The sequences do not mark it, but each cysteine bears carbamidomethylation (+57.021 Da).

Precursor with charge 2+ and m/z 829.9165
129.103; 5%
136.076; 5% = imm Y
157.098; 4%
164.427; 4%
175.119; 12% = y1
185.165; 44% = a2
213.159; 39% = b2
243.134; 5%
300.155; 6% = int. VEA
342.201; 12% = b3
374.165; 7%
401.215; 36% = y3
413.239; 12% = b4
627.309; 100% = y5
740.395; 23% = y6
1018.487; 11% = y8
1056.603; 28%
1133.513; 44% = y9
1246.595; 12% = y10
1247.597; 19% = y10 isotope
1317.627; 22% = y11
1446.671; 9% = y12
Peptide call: LVEALDDYIPEPER (prob. 99%)
Chemical formula: C74H115N17O26
Mass error: -0.9 ppm
Cleavages seen: 9 of 13
Measured neutral mass: 1657.818 Da
Stretches of unproven order: L1-V2, D7-Y8, P10-E11, P12-E13

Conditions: enzyme=trypsin. The spectra were recorded on Q Exactive.